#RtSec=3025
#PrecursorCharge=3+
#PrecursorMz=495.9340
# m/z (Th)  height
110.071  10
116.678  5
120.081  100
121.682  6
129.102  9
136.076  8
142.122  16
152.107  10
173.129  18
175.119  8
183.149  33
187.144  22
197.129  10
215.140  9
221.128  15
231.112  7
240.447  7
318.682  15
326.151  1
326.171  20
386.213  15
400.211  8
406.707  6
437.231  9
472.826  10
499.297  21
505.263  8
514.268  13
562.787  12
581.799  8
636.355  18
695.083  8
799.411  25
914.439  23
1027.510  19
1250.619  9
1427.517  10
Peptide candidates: {"LTFPLDYHLNRP": "99%"}
Modifications: none | Cleavages seen: 8 of 11 | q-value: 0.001 | From protein: Alpha-2 antiplasmin (Serpinf1, Q68G45) | Location: 382-393
Interpreted peaks:
* 110.071 = imm. H
* 120.081 = imm. F
* 136.076 = imm. Y
* 187.144 = a2
* 197.129 = b2-H2O
* 215.140 = b2
* 318.682 = y5++
* 326.171 = PLD internal
* 386.213 = y3
* 400.211 = y6++
* 499.297 = y4
* 505.263 = y8-H2O++
* 514.268 = y8++
* 562.787 = y9++
* 636.355 = y5
* 799.411 = y6
* 914.439 = y7

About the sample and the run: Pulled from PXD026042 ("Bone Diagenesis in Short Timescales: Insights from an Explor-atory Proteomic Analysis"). Sample source (organism): Rattus rattus. Exploratory bottom-up proteomics of rat limb bones to see how post-mortem conditions affect bone protein decay over short forensic timescales. Whole carcasses and excised fleshed limbs were exposed on a plastic surface, and defleshed bones were buried in soil. Samples were retrieved at intervals over 28 weeks, with 0-week controls. Proteins were subjected to digestion with trypsin. Run on Q Exactive HF.